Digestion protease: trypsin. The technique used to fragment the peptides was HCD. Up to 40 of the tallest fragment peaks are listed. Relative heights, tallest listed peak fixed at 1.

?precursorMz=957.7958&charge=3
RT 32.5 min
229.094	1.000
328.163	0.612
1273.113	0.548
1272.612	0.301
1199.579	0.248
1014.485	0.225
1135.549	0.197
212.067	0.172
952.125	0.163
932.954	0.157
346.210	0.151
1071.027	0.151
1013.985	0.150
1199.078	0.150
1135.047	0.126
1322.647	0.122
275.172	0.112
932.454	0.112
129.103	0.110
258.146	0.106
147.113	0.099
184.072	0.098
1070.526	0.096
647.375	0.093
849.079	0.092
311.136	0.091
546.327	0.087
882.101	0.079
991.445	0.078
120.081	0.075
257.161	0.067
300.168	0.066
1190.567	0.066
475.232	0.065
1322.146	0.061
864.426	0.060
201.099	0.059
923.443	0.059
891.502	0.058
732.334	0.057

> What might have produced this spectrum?
NNVFQEIYHEREEYEMLTSLAQK (99%)

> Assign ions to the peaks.
147.113 y1; 275.172 y2; 346.210 y3; 546.327 y5; 647.375 y6; 891.502 y8; 932.454 y15^2; 1013.985 y16^2; 1070.526 y17^2; 1135.047 y18^2; 1199.078 y19^2; 1272.612 y20^2; 1322.146 y21^2; 229.094 b2; 328.163 b3; 475.232 b4; 732.334 b6; 129.103 y1-H2O; 257.161 y2-H2O; 258.146 y2-NH3; 923.443 y15-H2O^2; 1190.567 y19-NH3^2; 212.067 b2-NH3; 311.136 b3-NH3; 201.099 a2; 300.168 a3; 952.125 precursor-NH3^3; 120.081 imm F; 932.954 y15^2 13C; 1014.485 y16^2 13C; 1071.027 y17^2 13C; 1135.549 y18^2 13C; 1199.579 y19^2 13C; 1273.113 y20^2 13C; 1322.647 y21^2 13C

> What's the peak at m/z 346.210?
The peak at m/z 346.210 is the ion y3, which here means the last 3 residues (AQK), charge 1+.